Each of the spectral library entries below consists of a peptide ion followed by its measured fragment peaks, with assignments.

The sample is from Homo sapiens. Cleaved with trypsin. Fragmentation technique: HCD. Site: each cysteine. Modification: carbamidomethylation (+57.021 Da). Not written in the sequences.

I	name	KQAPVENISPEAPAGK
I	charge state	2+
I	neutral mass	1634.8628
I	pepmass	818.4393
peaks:
(115.54;4)
(129.10;14) = y1-H2O
(147.11;5) = y1
(155.12;8)
(159.04;5)
(200.10;6) = QA internal
(204.13;12) = y2
(204.67;29)
(204.92;6)
(210.40;6)
(239.15;11) = b2-H2O
(240.13;14) = b2-NH3
(294.95;10)
(311.17;27) = b3-NH3
(315.14;6)
(328.20;66) = b3
(357.07;6)
(372.22;100) = y4
(383.59;7)
(443.26;42) = y5
(653.36;9) = b6
(654.85;24) = y13²⁺
(669.35;47) = y7
(690.36;14) = y14²⁺
(745.38;14) = b15²⁺
(754.39;48) = y15²⁺
(756.39;45) = y8
(800.92;23)
(809.43;13) = p-H2O²⁺
(809.93;74) = p-NH3²⁺
(810.42;50)
(880.49;10) = b8
(881.50;12)
(967.52;27) = b9
(983.51;12) = y10
(1019.86;10)
(1112.56;12) = y11
(1193.62;24) = b11
(1246.67;8)
(1264.65;55) = b12
(1308.69;71) = y13
(1379.72;39) = y14
(1508.80;12)
//
Posterior probability: 99%

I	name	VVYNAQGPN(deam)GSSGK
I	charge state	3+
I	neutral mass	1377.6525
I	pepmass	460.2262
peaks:
(127.09;14) = GP-CO internal
(129.07;7)
(129.10;9) = y1-H2O
(136.08;48) = immonium Y
(155.08;7) = GP internal
(158.09;3) = NA-CO internal
(171.15;68) = a2
(171.16;3)
(186.09;7) = NA internal
(199.15;35) = b2
(200.10;4) = AQ internal
(204.14;10) = y2
(213.09;3) = PN(deam) internal
(233.09;10)
(235.15;7) = VY-CO internal
(250.12;3) = YN-CO internal
(251.64;4)
(261.09;9)
(263.14;4) = VY internal
(270.11;5) = GPN(deam) internal
(274.15;3)
(278.11;42) = YN internal
(285.16;6)
(291.17;10) = y3
(304.13;4)
(314.15;3) = NAQ internal
(324.15;73) = y7²⁺
(332.13;3)
(343.66;3) = y8-H2O²⁺
(349.15;25) = YNA internal
(352.67;14) = y8²⁺
(362.21;9) = b3
(366.18;8)
(377.18;10) = VYN internal
(378.20;11) = y4
(403.20;3)
(407.69;2) = y9-H2O²⁺
(417.21;4) = y5-H2O
(434.70;2)
(435.22;42) = y5
(448.22;10) = VYNA internal
(476.25;25) = b4
(504.24;2)
(519.21;7)
(519.29;2) = a5
(530.27;7) = b5-NH3
(532.24;12) = y6-H2O
(533.23;4)
(534.23;5)
(547.29;23) = b5
(550.25;100) = y6
(550.34;3)
(564.32;10)
(629.28;12)
(647.30;49) = y7
(669.30;3)
(686.32;11) = y8-H2O
(704.32;72) = y8
(715.34;3) = b7-NH3
(797.35;3)
(815.36;21) = y9-NH3
(868.39;4)
(903.42;9) = y10
(1017.48;3)
//
Posterior probability: 99%